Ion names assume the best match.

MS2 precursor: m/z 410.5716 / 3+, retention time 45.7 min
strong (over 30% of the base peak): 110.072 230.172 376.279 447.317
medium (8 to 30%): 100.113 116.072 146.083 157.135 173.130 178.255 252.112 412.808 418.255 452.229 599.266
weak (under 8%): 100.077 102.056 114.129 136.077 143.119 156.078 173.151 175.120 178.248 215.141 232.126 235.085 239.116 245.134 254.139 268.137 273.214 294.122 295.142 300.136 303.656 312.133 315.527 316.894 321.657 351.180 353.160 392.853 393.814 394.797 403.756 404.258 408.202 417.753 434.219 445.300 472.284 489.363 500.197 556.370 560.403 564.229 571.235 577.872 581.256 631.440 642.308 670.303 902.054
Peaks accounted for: H immonium = 110.072, whole tag = 230.172, HT internal = 239.116, NH internal = 252.112, b(5)++ = 300.136, b(3) = 351.180, NHT internal = 353.160, y(1) = 376.279, b(4)-H2O = 434.219, y(2) = 447.317, b(4) = 452.229, NHTM(+15.99) internal = 500.197, y(3) = 560.403, b(5)-H2O = 581.256, b(5) = 599.266, y(4) = 631.440, a(6) = 642.308, b(6) = 670.303
Putative peptide: VNHTM(+15.99)ALAK(+229.16)
Posterior probability: 99%
Could also be: n/a
Mods: oxidation on M5 and a TMT 6/10/11-plex tag on K9 | Molecular formula: C50[13C]4H93N14[15N]O15S | Source protein: C_GCAxxG_C_C family protein (Dhaf_1199, B8G142) | Observed mass: 1228.693 Da

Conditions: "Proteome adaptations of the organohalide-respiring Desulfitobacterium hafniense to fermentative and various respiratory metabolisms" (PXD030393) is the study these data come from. The sample was sourced from Desulfitobacterium hafniense DCB-2. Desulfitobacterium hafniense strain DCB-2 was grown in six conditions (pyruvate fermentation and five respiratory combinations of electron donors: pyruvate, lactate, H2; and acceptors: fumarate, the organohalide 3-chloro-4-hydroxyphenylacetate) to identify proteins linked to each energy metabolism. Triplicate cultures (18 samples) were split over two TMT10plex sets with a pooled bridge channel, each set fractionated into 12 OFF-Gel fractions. The protease here was trypsin. Acquisition details: instrument Orbitrap Fusion Lumos, fragmentation HCD.